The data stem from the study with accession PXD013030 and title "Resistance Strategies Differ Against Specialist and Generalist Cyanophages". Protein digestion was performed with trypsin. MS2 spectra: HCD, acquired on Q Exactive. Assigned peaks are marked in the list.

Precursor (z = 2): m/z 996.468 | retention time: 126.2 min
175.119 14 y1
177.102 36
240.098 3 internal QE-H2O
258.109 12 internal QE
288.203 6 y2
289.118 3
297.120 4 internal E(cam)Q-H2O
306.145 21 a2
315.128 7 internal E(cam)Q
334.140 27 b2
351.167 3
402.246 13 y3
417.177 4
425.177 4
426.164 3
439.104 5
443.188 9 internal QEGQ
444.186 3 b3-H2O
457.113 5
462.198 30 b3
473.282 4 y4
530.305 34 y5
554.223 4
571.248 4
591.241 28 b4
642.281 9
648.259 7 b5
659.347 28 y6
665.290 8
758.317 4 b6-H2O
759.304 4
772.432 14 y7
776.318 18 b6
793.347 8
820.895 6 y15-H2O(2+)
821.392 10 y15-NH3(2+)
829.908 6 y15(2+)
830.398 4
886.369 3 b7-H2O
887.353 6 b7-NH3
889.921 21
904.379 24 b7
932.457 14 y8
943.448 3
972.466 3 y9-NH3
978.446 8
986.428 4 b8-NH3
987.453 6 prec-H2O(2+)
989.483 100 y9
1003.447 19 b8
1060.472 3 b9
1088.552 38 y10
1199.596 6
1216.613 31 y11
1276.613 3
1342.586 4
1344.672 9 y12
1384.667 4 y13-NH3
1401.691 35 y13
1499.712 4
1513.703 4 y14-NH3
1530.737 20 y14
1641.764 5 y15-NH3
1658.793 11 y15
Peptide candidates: {"FE(cam)QEGQQVGC(cam)IEGANLR": "45%", "(cam)-FEQEGQQVGC(cam)IEGANLR": "20%"}
The peaks do not settle the modification site.